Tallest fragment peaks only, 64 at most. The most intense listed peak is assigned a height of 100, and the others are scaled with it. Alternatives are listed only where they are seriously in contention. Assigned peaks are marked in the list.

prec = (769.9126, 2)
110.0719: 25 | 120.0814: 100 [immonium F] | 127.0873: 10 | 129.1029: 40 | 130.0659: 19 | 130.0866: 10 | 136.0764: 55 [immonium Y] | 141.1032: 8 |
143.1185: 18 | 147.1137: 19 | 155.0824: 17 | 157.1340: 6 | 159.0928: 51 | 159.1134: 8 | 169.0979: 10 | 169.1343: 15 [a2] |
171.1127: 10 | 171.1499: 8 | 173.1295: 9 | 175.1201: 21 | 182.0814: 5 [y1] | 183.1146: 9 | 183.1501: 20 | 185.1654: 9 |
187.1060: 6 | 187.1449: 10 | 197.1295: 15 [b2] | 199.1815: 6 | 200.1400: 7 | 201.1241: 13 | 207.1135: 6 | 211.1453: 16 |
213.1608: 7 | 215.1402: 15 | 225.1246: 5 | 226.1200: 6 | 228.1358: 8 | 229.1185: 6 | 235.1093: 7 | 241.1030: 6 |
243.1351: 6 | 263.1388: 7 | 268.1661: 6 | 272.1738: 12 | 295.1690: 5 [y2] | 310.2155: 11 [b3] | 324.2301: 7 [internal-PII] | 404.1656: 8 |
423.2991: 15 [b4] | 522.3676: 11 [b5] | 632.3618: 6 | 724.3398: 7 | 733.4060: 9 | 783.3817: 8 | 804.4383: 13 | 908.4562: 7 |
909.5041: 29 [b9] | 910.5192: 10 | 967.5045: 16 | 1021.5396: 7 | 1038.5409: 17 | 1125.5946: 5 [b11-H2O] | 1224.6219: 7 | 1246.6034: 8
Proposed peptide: VPIIVTGNDFSTLY (0.85)
Elemental formula: C72H111N15O22
Calculated monoisotopic mass: 1537.8028 Da
Precursor error: +5.1 ppm
Backbone bonds with an ion: 7 of 13
Neutral mass: 1537.811 Da
Cleavage: one end was not made by the enzyme
Order not fixed by the main ion series: V1-P2, T6-D9, F10-T12

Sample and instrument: Proteins were cut into peptides with trypsin. Acquired with HCD fragmentation.